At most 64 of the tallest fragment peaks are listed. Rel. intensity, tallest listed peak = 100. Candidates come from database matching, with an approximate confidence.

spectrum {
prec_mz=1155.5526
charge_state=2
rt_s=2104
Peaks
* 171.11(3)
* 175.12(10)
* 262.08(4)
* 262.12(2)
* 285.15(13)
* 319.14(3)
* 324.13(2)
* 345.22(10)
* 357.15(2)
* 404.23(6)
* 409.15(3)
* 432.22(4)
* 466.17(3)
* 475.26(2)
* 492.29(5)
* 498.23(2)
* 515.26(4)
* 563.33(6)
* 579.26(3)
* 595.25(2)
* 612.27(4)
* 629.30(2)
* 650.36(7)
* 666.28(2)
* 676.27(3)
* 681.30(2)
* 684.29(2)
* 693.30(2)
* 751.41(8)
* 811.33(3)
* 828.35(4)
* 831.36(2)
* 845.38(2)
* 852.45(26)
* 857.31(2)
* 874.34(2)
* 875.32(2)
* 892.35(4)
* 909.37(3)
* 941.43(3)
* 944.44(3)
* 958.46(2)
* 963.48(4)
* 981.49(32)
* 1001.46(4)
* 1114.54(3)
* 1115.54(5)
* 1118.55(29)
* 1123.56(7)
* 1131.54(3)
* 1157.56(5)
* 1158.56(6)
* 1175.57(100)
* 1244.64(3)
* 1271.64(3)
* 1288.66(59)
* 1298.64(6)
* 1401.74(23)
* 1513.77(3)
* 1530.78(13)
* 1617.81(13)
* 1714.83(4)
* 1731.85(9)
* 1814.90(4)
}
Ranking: {"LGNFM[+15.9949]NSEIIGHETTSAFGIR": "99%"}
Error: -8.8 ppm
Matched intensity: 87%
Bonds covered: 18 of 20
Source protein: Phosphatidylglycerol--prolipoprotein diacylglyceryl transferase (lgt, A5FHM3)
Organism: Flavobacterium johnsoniae
Precursor neutral mass: 2309.091 Da
Fragment assignments: 1175.57: y11, 1288.66: y12, 981.49: y9, 1118.55: y10, 852.45: y8, 1401.74: y13, 1617.81: y15, 1530.78: y14, 285.15: b3, 175.12: y1, 345.22: y3, 1731.85: y16, 751.41: y7, 650.36: y6, 1123.56: parent-CH4SO(2+), 563.33: y5, 404.23: a4, 1158.56: y11-NH3, 492.29: y4, 1157.56: y11-H2O, 1814.90: y17-CH4SO, 515.26: b5-CH4SO, 432.22: b4, 1714.83: y16-NH3, 892.35: b8-NH3, 963.48: y9-H2O, 262.08: internal M[+15.9949]N, 319.14: internal GNF, 676.27: b6-NH3, 909.37: b8, 409.15: internal NFM[+15.9949], 466.17: internal GNFM[+15.9949], 579.26: b5, 171.11: b2, 324.13: internal GHE, 693.30: b6, 475.26: y4-NH3, 958.46: b9-CH4SO, 845.38: b8-CH4SO, 629.30: b6-CH4SO, 262.12: internal NF

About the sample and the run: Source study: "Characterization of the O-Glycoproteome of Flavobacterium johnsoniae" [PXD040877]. Biological source: Flavobacterium johnsoniae UW101. Experimental condition: strain: UW101; material: soluble fraction; extract: SDS-PAGE gel bands, trypsin digest. The peptides come from proteins digested with trypsin. The instrument used was Orbitrap Fusion Lumos.